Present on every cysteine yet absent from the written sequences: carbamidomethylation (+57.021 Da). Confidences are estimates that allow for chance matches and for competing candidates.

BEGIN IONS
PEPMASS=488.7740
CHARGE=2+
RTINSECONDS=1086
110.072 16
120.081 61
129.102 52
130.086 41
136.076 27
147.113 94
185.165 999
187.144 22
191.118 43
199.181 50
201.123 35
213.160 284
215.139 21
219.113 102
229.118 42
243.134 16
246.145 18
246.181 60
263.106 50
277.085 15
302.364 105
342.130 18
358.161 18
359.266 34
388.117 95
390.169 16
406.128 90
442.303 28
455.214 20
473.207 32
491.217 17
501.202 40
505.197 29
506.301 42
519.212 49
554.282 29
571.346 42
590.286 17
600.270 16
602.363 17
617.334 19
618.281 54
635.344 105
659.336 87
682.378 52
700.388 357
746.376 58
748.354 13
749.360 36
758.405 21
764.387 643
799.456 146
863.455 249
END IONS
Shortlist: {"IVEEM(ox)IVK": "99%"}
Elemental formula: C43H77N9O14S
Precursor neutral mass: 975.533 Da
Peak assignments: 129.102 = y1-H2O, 130.086 = y1-NH3, 147.113 = y1, 185.165 = a2, 201.123 = VE-CO internal, 213.160 = b2, 229.118 = VE internal, 246.181 = y2, 277.085 = EM(ox) internal, 358.161 = VEE internal, 359.266 = y3, 388.117 = EEM(ox)-H2O internal, 390.169 = EM(ox)I internal, 406.128 = EEM(ox) internal, 442.303 = y4-CH4SO, 505.197 = VEEM(ox) internal, 506.301 = y4, 519.212 = EEM(ox)I internal, 554.282 = b5-CH4SO, 571.346 = y5-CH4SO, 590.286 = a5, 600.270 = b5-H2O, 617.334 = y5-H2O, 618.281 = b5, 635.344 = y5, 700.388 = y6-CH4SO, 746.376 = y6-H2O, 764.387 = y6, 799.456 = y7-CH4SO, 863.455 = y7

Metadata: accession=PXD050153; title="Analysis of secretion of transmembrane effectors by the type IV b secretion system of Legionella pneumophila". The specimen is from Legionella pneumophila. Peptides were generated by digestion with trypsin. Instrument: Q Exactive; fragmentation: HCD.